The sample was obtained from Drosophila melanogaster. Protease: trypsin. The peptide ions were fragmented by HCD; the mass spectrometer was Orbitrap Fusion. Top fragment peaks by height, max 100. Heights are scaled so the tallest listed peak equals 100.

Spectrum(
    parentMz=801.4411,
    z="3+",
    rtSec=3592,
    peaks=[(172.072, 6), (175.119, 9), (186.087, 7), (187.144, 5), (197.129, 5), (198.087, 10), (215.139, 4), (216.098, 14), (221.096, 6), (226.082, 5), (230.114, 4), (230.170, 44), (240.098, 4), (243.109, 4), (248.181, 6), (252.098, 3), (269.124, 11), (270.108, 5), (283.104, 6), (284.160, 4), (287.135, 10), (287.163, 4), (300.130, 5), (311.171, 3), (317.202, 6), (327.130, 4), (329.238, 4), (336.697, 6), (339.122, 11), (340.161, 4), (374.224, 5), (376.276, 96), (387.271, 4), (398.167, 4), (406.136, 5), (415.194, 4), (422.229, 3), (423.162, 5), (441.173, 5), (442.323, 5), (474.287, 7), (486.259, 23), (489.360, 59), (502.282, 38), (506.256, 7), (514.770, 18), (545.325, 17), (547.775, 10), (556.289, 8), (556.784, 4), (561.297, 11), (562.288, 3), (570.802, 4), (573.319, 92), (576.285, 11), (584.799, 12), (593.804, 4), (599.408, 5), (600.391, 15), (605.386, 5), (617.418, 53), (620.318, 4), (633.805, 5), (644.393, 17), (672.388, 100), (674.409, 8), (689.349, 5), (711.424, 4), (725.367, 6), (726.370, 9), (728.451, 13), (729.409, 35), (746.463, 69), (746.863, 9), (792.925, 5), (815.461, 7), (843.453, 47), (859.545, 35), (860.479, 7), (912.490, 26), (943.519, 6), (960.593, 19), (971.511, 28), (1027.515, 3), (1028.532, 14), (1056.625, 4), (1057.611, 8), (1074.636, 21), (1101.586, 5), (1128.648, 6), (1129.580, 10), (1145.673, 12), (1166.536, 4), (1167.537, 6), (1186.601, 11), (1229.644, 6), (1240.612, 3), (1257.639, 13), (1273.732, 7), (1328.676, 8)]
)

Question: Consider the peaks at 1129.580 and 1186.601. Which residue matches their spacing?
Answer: Subtraction gives 57.021, which matches the residue mass of glycine (G) (57.021).

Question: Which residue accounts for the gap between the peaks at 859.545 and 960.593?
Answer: With a residue mass of 101.048, threonine (T) matches the gap of 101.048.

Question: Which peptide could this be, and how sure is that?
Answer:
1. (+229.16)-SGQAVGNQGTGAANTLEQLK(+229.16) | 0.99

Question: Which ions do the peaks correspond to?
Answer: 172.072 internal-GN, 186.087 internal-GQ, 187.144 internal-TL-CO, 197.129 internal-TL-H2O, 198.087 internal-NT-H2O, 215.139 internal-TL, 216.098 internal-NT, 230.114 internal-TGA, 230.170 whole tag, 243.109 internal-NQ, 269.124 internal-QGT-H2O, 287.135 internal-QGT, 300.130 internal-GNQ, 317.202 b1, 374.224 b2, 376.276 y1, 474.287 a3, 489.360 y2, 502.282 b3, 545.325 a4, 556.289 b4-NH3, 573.319 b4, 599.408 y3-H2O, 600.391 y3-NH3, 617.418 y3, 644.393 a5, 672.388 b5, 728.451 y4-H2O, 729.409 b6, 746.463 y4, 815.461 a7, 843.453 b7, 859.545 y5, 943.519 a8, 960.593 y6, 971.511 b8, 1028.532 b9, 1056.625 y7-H2O, 1057.611 y7-NH3, 1074.636 y7, 1101.586 a10, 1128.648 y8-NH3, 1129.580 b10, 1145.673 y8, 1186.601 b11, 1229.644 a12, 1240.612 b12-NH3, 1257.639 b12, 1273.732 y10, 1328.676 b13

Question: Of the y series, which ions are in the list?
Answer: y1, y2, y3, y4, y5, y6, y7, y8 and y10.